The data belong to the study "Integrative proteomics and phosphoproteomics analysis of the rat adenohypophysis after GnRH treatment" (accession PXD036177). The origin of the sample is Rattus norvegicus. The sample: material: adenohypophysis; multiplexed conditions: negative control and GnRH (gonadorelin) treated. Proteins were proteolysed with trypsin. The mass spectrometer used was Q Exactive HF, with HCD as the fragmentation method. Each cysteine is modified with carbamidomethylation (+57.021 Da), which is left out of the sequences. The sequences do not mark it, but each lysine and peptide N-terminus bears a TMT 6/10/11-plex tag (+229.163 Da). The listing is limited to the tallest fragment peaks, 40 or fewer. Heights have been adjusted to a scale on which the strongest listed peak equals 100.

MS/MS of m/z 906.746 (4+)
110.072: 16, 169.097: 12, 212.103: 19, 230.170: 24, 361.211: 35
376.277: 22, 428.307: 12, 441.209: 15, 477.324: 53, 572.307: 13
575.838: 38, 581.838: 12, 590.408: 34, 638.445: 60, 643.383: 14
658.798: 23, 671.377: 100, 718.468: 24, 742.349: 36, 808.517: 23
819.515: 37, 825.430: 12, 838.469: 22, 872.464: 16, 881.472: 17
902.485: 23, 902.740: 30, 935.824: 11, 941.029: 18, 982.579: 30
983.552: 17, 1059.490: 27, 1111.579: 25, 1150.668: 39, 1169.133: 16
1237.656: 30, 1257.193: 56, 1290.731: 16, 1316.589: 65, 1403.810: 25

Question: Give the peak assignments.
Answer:
110.072,imm H
169.097,internal-PA
212.103,internal-PN
230.170,cleaved tag
361.211,b(1)
376.277,y(1)
441.209,internal-PNTQ
477.324,y(2)
572.307,b(3)
575.838,y(8)²⁺
590.408,y(3)
643.383,a(4)
671.377,b(4)
718.468,y(4)
819.515,y(5)
825.430,b(18)³⁺
838.469,y(18)³⁺
872.464,y(13)²⁺
881.472,b(20)³⁺
902.485,prec-NH3⁴⁺
902.740,prec-NH3⁴⁺ iso1
935.824,b(21)³⁺
941.029,b(13)²⁺
982.579,y(6)
1111.579,b(8)
1150.668,y(8)
1169.133,b(17)²⁺
1237.656,b(18)²⁺
1257.193,y(18)²⁺

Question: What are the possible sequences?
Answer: MPNVPNTQPAIMKPTEEHPAYTQITK
Certainty: 0.99